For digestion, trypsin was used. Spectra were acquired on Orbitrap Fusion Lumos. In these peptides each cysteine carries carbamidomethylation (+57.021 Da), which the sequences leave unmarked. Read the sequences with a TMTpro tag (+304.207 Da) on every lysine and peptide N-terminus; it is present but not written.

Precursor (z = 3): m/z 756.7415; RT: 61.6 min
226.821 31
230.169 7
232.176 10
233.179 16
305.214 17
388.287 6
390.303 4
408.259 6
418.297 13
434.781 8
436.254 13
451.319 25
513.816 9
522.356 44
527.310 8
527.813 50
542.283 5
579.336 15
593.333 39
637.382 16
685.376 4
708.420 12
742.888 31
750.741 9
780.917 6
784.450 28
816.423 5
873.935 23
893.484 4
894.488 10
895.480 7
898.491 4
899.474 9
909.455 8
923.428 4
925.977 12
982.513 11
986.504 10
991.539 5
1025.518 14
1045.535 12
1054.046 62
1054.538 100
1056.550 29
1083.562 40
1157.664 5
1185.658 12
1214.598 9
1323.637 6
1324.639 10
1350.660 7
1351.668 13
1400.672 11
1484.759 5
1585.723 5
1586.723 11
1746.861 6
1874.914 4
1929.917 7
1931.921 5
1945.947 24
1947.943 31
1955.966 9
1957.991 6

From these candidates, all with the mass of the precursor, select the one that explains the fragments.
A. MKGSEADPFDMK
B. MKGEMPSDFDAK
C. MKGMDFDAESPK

Answer: B
A count of matched b and y ions gives 6 for A, 22 for B and 5 for C.

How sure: 0.99
Fragment ions: 527.813 [b4(2+)], 522.356 [y2], 1083.562 [y7], 593.333 [b5(2+)], 742.888 [b8(2+)], 784.450 [y4], 451.319 [y1], 873.935 [b10(2+)], 305.214 [tag ion], 637.382 [y3], 436.254 [b1], 1185.658 [b5], 1400.672 [y10], 986.504 [y6], 1214.598 [y8], 899.474 [y5], 750.741 [parent-H2O(3+)], 434.781 [b2(2+)], 909.455 [b11(2+)], 408.259 [a1], 1746.861 [b10], 542.283 [y7(2+)], 1484.759 [b8], 1157.664 [a5], 816.423 [b9(2+)], 685.376 [b7(2+)]